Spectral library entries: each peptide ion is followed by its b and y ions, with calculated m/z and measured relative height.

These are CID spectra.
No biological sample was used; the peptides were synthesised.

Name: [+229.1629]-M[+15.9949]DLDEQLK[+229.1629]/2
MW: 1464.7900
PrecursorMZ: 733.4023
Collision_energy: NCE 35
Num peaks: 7
376.276 50 y(1)
492.233 25 b(2)
617.418 25 y(3)
720.344 75 b(4)
746.461 100 y(4)
974.572 100 y(6)
1089.599 25 y(7)

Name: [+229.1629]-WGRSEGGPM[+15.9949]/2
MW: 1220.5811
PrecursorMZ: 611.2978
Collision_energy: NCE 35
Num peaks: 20
263.106 30 y(2)
320.127 10 y(3)
358.706 9 b(4)++
377.149 14 y(4)
416.250 12 b(1)
423.227 75 b(5)++
451.738 12 b(6)++
473.271 8 b(2)
480.248 27 b(7)++
506.192 6 y(5)
528.775 100 b(8)++
593.224 42 y(6)
629.372 9 b(3)
716.404 5 b(4)
749.325 3 y(7)
806.346 19 y(8)
845.447 25 b(5)
902.468 4 b(6)
959.490 13 b(7)
1056.542 16 b(8)

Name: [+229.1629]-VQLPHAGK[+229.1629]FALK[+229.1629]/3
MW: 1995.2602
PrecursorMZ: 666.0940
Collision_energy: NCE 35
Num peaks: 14
329.239 1 b(1)
376.276 2 y(1)
457.297 3 b(2)
489.360 1 y(2)
561.376 3 y(6)++
570.381 4 b(3)
596.895 3 y(7)++
645.408 100 b(8)++
713.950 10 y(9)++
718.943 1 b(9)++
754.461 1 b(10)++
770.492 2 y(10)++
811.003 1 b(11)++
834.522 2 y(11)++

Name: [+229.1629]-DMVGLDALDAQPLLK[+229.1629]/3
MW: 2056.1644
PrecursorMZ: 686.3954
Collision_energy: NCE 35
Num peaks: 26
301.726 1 y(3)++
350.252 46 y(4)++
376.276 40 y(1)
414.281 9 y(5)++
449.800 2 y(6)++
476.238 3 b(2)
489.360 25 y(2)
507.313 2 y(7)++
563.855 4 y(8)++
575.306 9 b(3)
599.374 5 y(9)++
602.444 13 y(3)
632.328 5 b(4)
656.887 9 y(10)++
699.497 100 y(4)
713.429 2 y(11)++
745.412 11 b(5)
827.555 8 y(5)
860.439 4 b(6)
898.592 6 y(6)
931.476 9 b(7)
1013.619 3 y(7)
1044.560 9 b(8)
1159.587 5 b(9)
1230.624 4 b(10)
1358.682 8 b(11)

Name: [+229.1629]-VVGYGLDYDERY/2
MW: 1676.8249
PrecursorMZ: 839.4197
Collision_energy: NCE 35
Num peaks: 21
329.239 15 b(1)
338.182 13 y(2)
428.307 13 b(2)
467.225 80 y(3)
485.328 9 b(3)
582.252 5 y(4)
648.392 12 b(4)
705.413 10 b(5)
745.315 51 y(5)
748.883 20 b(11)++
818.497 10 b(6)
860.342 3 y(6)
933.524 75 b(7)
973.426 2 y(7)
1030.448 10 y(8)
1096.588 7 b(8)
1193.511 6 y(9)
1211.615 100 b(9)
1250.532 18 y(10)
1340.657 9 b(10)
1349.601 23 y(11)

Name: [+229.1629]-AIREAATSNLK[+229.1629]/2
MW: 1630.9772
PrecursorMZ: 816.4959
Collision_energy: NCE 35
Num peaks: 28
301.207 29 b(1)
376.276 100 y(1)
414.291 28 b(2)
431.763 6 y(6)++
471.782 5 b(7)++
489.360 47 y(2)
515.298 1 b(8)++
531.803 1 y(8)++
570.393 43 b(3)
572.320 34 b(9)++
603.403 30 y(3)
609.854 20 y(9)++
628.862 10 b(10)++
666.396 13 y(10)++
690.435 56 y(4)
699.435 47 b(4)
770.472 39 b(5)
791.482 53 y(5)
841.509 20 b(6)
862.520 49 y(6)
933.557 84 y(7)
942.557 20 b(7)
1029.589 16 b(8)
1062.599 74 y(8)
1143.632 58 b(9)
1218.700 11 y(9)
1256.716 69 b(10)
1331.784 9 y(10)

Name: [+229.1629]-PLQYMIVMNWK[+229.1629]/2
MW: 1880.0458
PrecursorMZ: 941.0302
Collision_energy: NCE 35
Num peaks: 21
376.276 37 y(1)
440.307 29 b(2)
562.355 44 y(2)
568.366 74 b(3)
657.351 1 y(8)++
676.398 54 y(3)
731.429 72 b(4)
777.922 3 y(10)++
807.438 87 y(4)
862.469 100 b(5)
906.507 96 y(5)
975.553 90 b(6)
1019.591 56 y(6)
1074.622 83 b(7)
1150.631 67 y(7)
1205.662 33 b(8)
1313.695 67 y(8)
1319.705 36 b(9)
1441.753 33 y(9)
1505.785 14 b(10)
1554.837 8 y(10)

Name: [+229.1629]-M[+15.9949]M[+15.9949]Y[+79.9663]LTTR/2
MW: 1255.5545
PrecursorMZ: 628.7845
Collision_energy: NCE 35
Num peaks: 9
276.167 66 y(2)
377.214 51 y(3)
490.298 21 y(4)
524.241 60 b(2)
733.328 26 y(5)
767.271 16 b(3)
880.363 100 y(6)
981.402 65 b(5)
1082.450 33 b(6)

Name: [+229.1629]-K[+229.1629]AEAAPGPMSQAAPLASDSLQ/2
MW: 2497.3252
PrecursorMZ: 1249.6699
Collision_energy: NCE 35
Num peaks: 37
587.428 9 b(1)
620.289 3 y(6)
658.465 5 b(2)
699.894 3 b(10)++
763.924 11 b(11)++
787.508 20 b(3)
799.442 23 b(12)++
830.425 41 y(8)
834.961 55 b(13)++
858.545 36 b(4)
883.487 5 b(14)++
901.463 22 y(9)
929.582 100 b(5)
940.029 19 b(15)++
972.500 2 y(10)
975.548 20 b(16)++
1019.064 7 b(17)++
1026.635 3 b(6)
1076.577 43 b(18)++
1083.656 13 b(7)
1100.558 1 y(11)
1120.093 20 b(19)++
1176.635 29 b(20)++
1180.709 2 b(8)
1187.590 3 y(12)
1311.750 14 b(9)
1398.781 8 b(10)
1415.683 5 y(14)
1472.705 3 y(15)
1526.840 16 b(11)
1569.758 48 y(16)
1597.877 28 b(12)
1640.795 13 y(17)
1668.914 89 b(13)
1711.832 2 y(18)
1879.051 6 b(15)
1950.088 3 b(16)

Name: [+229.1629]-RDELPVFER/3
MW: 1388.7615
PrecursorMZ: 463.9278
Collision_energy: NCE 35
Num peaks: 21
175.119 22 y(1)
193.639 7 b(1)++
251.153 47 b(2)++
304.162 2 y(2)
315.674 100 b(3)++
324.179 14 y(5)++
372.216 25 b(4)++
420.742 27 b(5)++
445.243 1 y(7)++
451.230 22 y(3)
470.277 17 b(6)++
501.298 4 b(2)
543.811 27 b(7)++
550.298 14 y(4)
608.332 96 b(8)++
630.341 6 b(3)
647.351 64 y(5)
743.425 9 b(4)
760.435 22 y(6)
889.478 11 y(7)
939.546 5 b(6)